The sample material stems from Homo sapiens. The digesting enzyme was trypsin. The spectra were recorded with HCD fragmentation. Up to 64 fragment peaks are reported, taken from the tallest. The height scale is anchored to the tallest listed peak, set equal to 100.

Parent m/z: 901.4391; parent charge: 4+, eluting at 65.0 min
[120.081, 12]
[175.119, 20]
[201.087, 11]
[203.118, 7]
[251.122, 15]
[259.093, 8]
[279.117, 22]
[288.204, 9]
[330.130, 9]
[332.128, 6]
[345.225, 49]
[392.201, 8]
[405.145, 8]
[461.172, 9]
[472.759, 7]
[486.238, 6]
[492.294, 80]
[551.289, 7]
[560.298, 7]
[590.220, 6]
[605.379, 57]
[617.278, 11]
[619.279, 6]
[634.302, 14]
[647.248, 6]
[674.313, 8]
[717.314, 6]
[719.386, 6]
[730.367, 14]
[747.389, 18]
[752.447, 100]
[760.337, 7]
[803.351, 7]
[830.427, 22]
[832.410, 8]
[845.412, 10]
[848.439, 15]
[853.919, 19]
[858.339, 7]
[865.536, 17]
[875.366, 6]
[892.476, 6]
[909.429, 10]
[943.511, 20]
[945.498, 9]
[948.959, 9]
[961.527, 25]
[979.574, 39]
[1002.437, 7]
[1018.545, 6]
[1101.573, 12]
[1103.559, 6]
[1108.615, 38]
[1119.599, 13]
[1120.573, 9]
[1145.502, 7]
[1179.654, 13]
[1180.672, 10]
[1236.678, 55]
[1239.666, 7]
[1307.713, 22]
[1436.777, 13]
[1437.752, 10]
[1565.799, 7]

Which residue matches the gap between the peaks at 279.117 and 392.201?
Difference 113.084, in line with leucine or isoleucine (L/I) (residue mass 113.084).

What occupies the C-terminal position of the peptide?
R, that is, arginine.

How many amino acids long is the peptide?
Length: 34 residues.

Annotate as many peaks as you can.
752.447: y(6)
492.294: y(4)
605.379: y(5)
1236.678: y(11)
345.225: y(3)
979.574: y(8)
1108.615: y(9)
961.527: b(9)
279.117: b(2)
1307.713: y(12)
830.427: b(8)-18
175.119: y(1)
943.511: b(9)-18
747.389: b(7)
865.536: y(7)
251.122: a(2)
848.439: b(8)
730.367: b(7)-17
634.302: b(6)
1179.654: y(10)
1119.599: b(11)
1101.573: b(11)-18
120.081: immonium F
617.278: b(6)-17
201.087: int AE
948.959: y(17)^2
330.130: int AEE
288.204: y(2)
461.172: int EMAE
392.201: b(3)
259.093: int EE
405.145: int GTMD
1565.799: y(14)
332.128: int EMA
1018.545: b(10)

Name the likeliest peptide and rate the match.
FMLNGALTIGTMDGANVEMAEEAGAENLFIFGLR 99%

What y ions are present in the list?
y1, y2, y3, y4, y5, y6, y7, y8, y9, y10, y11, y12, y14 and y17.

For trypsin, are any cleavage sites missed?
Missed cleavages: none.

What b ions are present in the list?
b2, b3, b6, b7, b8, b9, b10 and b11.